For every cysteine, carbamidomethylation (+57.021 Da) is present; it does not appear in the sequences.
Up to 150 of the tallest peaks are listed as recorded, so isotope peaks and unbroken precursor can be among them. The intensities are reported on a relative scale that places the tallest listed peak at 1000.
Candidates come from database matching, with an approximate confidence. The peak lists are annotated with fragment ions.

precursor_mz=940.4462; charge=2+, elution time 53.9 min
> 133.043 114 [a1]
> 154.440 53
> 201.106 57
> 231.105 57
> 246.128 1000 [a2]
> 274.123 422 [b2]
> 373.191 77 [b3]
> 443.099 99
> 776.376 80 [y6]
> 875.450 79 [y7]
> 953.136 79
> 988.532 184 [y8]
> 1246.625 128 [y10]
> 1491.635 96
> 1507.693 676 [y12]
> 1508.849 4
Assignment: CIVTCEELVTEEEIR (fairly high)
Mods: only the fixed ones
Matched intensity: 86%
Source protein: Glutaconate CoA-transferase subunit A (HMPREF9195_01431, A0AA87NU66)
Residues: 209-223
Observed mass: 1878.878 Da

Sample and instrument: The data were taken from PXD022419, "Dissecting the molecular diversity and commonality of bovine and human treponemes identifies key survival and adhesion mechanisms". Enzyme used for proteolysis: trypsin. Instrument for these spectra: Q Exactive.